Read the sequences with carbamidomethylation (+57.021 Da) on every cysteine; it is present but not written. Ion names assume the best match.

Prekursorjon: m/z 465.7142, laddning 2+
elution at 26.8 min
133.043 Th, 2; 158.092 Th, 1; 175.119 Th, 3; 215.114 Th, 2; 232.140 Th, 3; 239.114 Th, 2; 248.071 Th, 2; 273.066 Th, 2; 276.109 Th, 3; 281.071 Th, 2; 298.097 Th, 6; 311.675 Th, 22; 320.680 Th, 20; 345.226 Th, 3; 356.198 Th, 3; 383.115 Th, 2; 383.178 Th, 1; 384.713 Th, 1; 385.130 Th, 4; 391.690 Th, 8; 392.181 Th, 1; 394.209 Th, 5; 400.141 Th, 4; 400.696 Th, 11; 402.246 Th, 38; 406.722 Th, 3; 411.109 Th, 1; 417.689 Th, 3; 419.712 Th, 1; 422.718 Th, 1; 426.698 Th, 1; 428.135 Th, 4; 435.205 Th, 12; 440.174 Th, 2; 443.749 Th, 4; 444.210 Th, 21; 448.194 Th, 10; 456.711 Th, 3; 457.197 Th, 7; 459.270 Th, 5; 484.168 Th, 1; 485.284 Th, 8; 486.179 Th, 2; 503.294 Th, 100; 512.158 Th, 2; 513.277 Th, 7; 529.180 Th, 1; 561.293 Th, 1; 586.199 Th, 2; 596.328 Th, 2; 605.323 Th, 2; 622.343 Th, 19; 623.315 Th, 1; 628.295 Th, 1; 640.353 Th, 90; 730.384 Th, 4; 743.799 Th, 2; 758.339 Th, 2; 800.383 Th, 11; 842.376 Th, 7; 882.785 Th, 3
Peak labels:
mz,ion
175.119,y1
232.140,y2
345.226,y3
402.246,y4
503.294,y5
640.353,y6
320.680,y6^2
800.383,y7
400.696,y7^2
428.135,b3
529.180,b4
586.199,b5
158.092,y1-NH3
215.114,y2-NH3
485.284,y5-H2O
622.343,y6-H2O
311.675,y6-H2O^2
391.690,y7-H2O^2
392.181,y7-NH3^2
273.066,b2-H2O
400.141,a3
456.711,precursor-H2O^2
457.197,precursor-NH3^2
239.114,internal-HT
298.097,internal-CH
133.043,imm(C(cam))
Peptide call: (carb)-SCHTGLGR, 0.90
Monoisotopic mass: 929.4137 Da
Mass error: +0.1 ppm
Intensity explained: 75%
Bonds covered: 7 of 7
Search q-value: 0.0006
Precursor neutral mass: 929.414 Da

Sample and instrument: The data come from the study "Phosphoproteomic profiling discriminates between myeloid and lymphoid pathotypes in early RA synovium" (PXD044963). Sample: Homo sapiens. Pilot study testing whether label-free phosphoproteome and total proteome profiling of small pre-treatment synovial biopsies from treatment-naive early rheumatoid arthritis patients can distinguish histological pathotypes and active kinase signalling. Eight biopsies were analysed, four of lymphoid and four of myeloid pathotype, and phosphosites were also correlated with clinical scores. Recorded for this sample: material: synovial tissue biopsy; clinical group: rheumatoid arthritis, myeloid pathotype; treatment: none (treatment-naive); extract: total proteome. Cleaved with trypsin. Tandem mass spectra were obtained on Q Exactive.